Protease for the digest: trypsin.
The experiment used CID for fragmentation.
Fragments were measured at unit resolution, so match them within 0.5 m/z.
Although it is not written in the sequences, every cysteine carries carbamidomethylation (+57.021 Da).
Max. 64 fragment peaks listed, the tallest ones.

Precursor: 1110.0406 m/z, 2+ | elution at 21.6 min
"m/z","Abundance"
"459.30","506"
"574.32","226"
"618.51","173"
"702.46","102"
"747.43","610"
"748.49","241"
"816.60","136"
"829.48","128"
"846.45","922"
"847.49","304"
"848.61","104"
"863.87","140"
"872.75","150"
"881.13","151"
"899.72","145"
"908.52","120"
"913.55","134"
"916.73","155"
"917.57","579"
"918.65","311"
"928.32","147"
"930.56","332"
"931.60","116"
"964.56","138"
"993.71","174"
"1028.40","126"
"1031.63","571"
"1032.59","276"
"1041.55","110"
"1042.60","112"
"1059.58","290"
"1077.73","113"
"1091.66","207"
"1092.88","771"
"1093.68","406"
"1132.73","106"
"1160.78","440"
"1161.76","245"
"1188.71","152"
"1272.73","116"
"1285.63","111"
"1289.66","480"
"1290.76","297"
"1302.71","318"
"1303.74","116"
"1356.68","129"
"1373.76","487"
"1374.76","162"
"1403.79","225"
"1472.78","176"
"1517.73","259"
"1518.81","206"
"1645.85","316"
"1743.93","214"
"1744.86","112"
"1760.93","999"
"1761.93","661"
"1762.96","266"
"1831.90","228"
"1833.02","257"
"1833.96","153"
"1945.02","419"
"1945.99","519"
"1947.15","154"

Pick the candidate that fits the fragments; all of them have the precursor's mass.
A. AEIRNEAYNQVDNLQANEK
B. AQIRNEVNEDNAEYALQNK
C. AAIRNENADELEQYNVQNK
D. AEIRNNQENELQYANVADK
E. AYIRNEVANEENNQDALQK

Which one? E, AYIRNEVANEENNQDALQK.

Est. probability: 99%
Assignments:
y4: 459.30
y5: 574.32
b5: 618.51
y6: 702.46
b6: 747.43
b6 isotope: 748.49
y7: 816.60
b7-NH3: 829.48
b7: 846.45
b7 isotope: 847.49
b15 2+: 881.13
y8-NH3: 913.55
b16 2+: 916.73
b8: 917.57
b8 isotope: 918.65
y8: 930.56
y8 isotope: 931.60
b9: 1031.63
b9 isotope: 1032.59
y9-H2O: 1041.55
y9-NH3: 1042.60
y9: 1059.58
b10: 1160.78
b10 isotope: 1161.76
y10: 1188.71
b11-NH3: 1272.73
y11-NH3: 1285.63
b11: 1289.66
b11 isotope: 1290.76
y11: 1302.71
y11 isotope: 1303.74
y12-NH3: 1356.68
y12: 1373.76
y12 isotope: 1374.76
b12: 1403.79
y13: 1472.78
b13: 1517.73
b13 isotope: 1518.81
b14: 1645.85
b15-NH3: 1743.93
b15-NH3 isotope: 1744.86
b15: 1760.93
b15 isotope: 1761.93
b16: 1831.90
b16 isotope: 1833.02
b17: 1945.02
b17 isotope: 1945.99